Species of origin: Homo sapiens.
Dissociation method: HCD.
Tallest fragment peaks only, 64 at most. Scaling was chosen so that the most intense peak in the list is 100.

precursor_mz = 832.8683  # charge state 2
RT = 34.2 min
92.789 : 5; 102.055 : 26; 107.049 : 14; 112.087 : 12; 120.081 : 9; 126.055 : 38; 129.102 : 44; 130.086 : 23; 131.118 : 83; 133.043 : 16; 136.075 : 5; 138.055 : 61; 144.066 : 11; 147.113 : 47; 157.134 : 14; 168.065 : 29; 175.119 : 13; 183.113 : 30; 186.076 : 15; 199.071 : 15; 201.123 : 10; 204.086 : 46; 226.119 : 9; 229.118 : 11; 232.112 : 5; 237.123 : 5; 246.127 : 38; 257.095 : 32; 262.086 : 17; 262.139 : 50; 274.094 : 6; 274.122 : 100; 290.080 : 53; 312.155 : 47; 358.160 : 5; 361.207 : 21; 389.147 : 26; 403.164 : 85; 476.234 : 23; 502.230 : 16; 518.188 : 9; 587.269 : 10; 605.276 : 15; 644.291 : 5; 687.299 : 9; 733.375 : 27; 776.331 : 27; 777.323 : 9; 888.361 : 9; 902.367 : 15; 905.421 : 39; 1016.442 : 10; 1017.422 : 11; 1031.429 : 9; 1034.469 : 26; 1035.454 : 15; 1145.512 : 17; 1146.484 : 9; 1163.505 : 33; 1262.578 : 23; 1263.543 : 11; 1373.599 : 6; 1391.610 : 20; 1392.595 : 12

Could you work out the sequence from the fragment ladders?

The 2+ precursor ion, m/z 832.8683, has neutral mass 1663.722 Da.

y ladder (C-terminus first), start = water + proton (19.018):
y1 147.113: +128.095 = K
y2 262.139: +115.026 = D
y3 361.207: +99.068 = V
y4 476.234: +115.027 = D
y5 605.276: +129.042 = E
y6 733.375: +128.099 = K
y8 905.421: +172.046 = possibly D + G (order not shown)
y9 1034.469: +129.048 = E
y10 1163.505: +129.036 = E
y11 1262.578: +99.073 = V
y12 1391.610: +129.032 = tentatively E
From the last y ion up to MH+: 273.12 = possibly C(+57.02) + L/I, or S + W (order not shown)

b ions: N-terminus first, starting mass one proton (1.007):
b2 274.122: +273.115 = possibly C(+57.02) + L/I, or S + W (order not shown)
b3 403.164: +129.042 = tentatively E
b4 502.230: +99.066 = V

Sequence with mass gaps: [273.115 Da][129.042 Da]VEE[172.046 Da]KEDVDK.

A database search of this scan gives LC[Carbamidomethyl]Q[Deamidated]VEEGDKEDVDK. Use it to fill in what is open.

LC[Carbamidomethyl] weighs 273.115, for the gap of 273.115.
Q[Deamidated] weighs 129.043, for the gap of 129.042.
GD weighs 172.048, for the gap of 172.046.
The whole peptide comes to 1663.725 Da, against 1663.722 measured.

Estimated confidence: near certain
Interpreted peaks:
102.055,imm(E)
129.102,y1-H2O+
130.086,y1-NH3+
133.043,imm(C(cam))
147.113,y1+
201.123,internal-Q[Deamidated]V-CO
229.118,internal-Q[Deamidated]V
246.127,a2+
262.086,internal-C[Carbamidomethyl]Q[Deamidated]-CO
262.139,y2+
274.122,b2+
290.080,internal-C[Carbamidomethyl]Q[Deamidated]
358.160,internal-Q[Deamidated]VE
361.207,y3+
389.147,internal-C[Carbamidomethyl]Q[Deamidated]V
403.164,b3+
476.234,y4+
502.230,b4+
518.188,internal-C[Carbamidomethyl]Q[Deamidated]VE
587.269,y5-H2O+
605.276,y5+
687.299,y12-H2O++
733.375,y6+
776.331,y13++
905.421,y8+
1016.442,y9-H2O+
1034.469,y9+
1146.484,y10-NH3+
1163.505,y10+
1262.578,y11+
1373.599,y12-H2O+
1391.610,y12+